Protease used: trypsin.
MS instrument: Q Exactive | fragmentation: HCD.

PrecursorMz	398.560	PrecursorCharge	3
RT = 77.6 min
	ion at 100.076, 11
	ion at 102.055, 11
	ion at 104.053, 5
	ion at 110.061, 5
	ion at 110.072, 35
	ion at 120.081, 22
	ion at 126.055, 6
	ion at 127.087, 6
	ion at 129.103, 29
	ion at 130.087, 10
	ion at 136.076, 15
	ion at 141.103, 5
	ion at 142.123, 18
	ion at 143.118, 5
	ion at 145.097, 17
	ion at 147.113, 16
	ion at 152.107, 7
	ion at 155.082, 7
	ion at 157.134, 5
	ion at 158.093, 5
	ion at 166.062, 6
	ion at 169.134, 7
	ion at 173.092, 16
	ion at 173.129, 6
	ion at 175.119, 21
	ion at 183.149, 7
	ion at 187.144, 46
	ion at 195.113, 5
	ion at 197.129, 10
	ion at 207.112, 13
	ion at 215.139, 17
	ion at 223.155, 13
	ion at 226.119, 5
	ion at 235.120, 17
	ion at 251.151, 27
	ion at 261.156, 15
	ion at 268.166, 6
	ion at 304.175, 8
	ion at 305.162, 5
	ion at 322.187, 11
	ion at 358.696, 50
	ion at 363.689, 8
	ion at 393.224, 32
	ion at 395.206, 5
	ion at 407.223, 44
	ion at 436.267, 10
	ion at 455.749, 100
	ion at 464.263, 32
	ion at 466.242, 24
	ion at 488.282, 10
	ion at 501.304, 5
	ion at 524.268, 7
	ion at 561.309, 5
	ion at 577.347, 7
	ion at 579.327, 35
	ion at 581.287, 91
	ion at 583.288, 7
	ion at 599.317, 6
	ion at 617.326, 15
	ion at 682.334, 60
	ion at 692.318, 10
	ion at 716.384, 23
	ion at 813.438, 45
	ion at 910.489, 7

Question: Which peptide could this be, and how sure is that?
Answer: HLAAALENLNK
ID confidence: 99%
Also possible: -

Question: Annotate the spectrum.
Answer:
- immonium H, 110.072
- b5, 464.263
- b4, 393.224
- y1-H2O, 129.103
- b2, 251.151
- y1, 147.113
- y5, 617.326
- y2, 261.156
- a2, 223.155
- b3, 322.187
- immonium E, 102.055
- y1-NH3, 130.087
- a5, 436.267
- y4, 488.282
- b3-H2O, 304.175
- b6, 577.347
- y5-H2O, 599.317

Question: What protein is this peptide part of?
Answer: WASH complex subunit 5 (WASHC5, Q12768, Homo sapiens), residues 975 to 985 (other genes whose proteins hold it: 27).